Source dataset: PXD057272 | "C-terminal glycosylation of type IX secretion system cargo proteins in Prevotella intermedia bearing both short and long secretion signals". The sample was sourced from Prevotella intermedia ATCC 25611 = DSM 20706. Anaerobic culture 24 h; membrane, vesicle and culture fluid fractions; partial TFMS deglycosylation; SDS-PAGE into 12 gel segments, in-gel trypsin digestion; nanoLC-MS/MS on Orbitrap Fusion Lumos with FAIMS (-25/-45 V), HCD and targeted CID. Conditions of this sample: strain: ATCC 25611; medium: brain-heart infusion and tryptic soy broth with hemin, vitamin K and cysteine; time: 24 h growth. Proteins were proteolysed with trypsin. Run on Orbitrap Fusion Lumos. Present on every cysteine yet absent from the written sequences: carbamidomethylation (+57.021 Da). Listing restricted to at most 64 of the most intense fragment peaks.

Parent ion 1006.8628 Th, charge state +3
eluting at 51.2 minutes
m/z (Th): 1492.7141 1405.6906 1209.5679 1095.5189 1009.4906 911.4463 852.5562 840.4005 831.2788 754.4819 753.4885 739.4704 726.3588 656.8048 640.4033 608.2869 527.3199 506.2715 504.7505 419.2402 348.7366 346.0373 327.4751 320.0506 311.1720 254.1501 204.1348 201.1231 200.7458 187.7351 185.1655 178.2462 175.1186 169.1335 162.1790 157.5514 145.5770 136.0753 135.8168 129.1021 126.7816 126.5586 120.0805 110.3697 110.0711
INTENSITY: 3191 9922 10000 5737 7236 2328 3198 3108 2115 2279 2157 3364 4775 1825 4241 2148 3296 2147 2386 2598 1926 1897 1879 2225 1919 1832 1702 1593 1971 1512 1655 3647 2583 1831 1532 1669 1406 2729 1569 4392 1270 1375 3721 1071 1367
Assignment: LVKDGIILLFGNNESPVNSPANGYSPFR [strong]
PTMs: none | Error: +1.8 ppm | Share of listed intensity explained: 51% | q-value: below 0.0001 | Precursor neutral mass: 3017.567 Da
Marked peaks: 1209.5679: y11; 1405.6906: y13; 1095.5189: y10; 726.3588: y6; 120.0805: F immonium; 739.4704: b7; 852.5562: b8; 1492.7141: y14; 840.4005: y7; 136.0753: Y immonium; 419.2402: y3; 175.1186: y1; 504.7505: y9++; 911.4463: y8; 506.2715: y4; 311.1720: PVN internal; 185.1655: a2